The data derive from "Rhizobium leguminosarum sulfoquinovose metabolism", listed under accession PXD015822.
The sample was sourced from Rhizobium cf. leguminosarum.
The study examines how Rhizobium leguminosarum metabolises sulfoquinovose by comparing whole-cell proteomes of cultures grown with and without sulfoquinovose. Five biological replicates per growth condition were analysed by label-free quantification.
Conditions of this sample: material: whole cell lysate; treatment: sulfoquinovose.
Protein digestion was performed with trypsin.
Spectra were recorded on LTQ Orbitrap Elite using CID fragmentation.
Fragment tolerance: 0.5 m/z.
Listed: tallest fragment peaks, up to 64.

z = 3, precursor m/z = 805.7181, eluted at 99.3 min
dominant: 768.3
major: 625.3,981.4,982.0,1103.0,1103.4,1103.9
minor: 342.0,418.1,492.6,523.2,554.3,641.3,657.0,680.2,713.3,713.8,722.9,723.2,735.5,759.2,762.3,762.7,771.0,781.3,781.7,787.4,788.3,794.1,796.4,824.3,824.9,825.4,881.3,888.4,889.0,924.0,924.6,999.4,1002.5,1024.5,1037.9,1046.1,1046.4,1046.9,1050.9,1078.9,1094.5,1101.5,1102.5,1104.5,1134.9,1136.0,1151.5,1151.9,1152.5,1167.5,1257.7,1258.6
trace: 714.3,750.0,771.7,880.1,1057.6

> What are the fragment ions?
| m/z | ion |
|---|---|
| 1103.0 | y19++ |
| 981.4 | y8 or y17++ |
| 625.3 | b11++ |
| 1046.4 | y18++ |
| 924.0 | y16++ |
| 888.4 | y15++ |
| 1151.9 | y20++ |
| 1101.5 | b10 |
| 1002.5 | b9 |
| 680.2 | y5 |
| 1167.5 | y10 |
| 999.4 | b18++ |

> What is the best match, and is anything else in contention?
1. LPNEDAQSFVFDATSLFDRDK, confident, 99%

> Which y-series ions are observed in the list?
y5, y10, y15, y16, y18, y19 and y20.

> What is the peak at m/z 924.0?
m/z 924.0 is assigned as y16++, that is, the last 16 residues (AQSFVFDATSLFDRDK), charge 2+.

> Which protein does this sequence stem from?
LPS-assembly protein LptD (lptD, A0A444HT58, Rhizobium leguminosarum), residues 541 to 561 (other genes whose proteins hold it: 2).

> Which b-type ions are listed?
b9, b10, b11 and b18.